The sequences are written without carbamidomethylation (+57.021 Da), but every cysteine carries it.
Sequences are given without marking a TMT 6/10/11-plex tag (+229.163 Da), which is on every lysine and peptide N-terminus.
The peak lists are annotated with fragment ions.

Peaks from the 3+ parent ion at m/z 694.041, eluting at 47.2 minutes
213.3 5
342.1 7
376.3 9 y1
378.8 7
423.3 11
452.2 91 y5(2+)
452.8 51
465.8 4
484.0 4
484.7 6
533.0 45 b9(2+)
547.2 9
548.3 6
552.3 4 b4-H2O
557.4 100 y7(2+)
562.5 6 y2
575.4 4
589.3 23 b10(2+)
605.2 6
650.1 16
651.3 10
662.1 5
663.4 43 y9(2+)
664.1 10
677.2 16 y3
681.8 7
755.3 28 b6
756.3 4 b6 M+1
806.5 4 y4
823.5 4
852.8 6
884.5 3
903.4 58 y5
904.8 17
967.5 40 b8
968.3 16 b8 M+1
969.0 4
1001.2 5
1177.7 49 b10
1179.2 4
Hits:
1) PTAANAPDPLPEDWK, probability 99%
Modified residues: only the fixed ones; Calculated mass: 2079.1043 Da; Backbone bonds with an ion: 8 of 14; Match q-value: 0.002; Protein: Serine/threonine-protein kinase LMTK2 (LMTK2, Q8IWU2); Species: Homo sapiens; Precursor neutral mass: 2079.101 Da; Order taken from the database: P1-A6, P7-D8

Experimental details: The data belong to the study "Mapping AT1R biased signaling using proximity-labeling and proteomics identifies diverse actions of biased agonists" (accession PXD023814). Origin (species): Homo sapiens. The study maps proteins near the angiotensin II type 1 receptor (AT1R) after stimulation with six ligands of different bias (full agonist, partial agonist, G protein-biased and beta-arrestin-biased agonists) at 90 s, 10 min and 60 min, using APEX peroxidase proximity labeling in receptor-overexpressing cells. Biotinylated proteins were enriched and quantified by multiplexed TMT proteomics, with four independent experiments per time point. The sample: material: cells (streptavidin-enriched proximity-labeled proteins); genotype: doxycycline-inducible AT1R-APEX overexpression; extract: biotin-streptavidin enrichment; method: TMT multiplexed labeling, Orbitrap. For digestion, trypsin was used. The spectra were recorded with CID fragmentation. Fragment masses are of low resolution, good to about 0.5 m/z.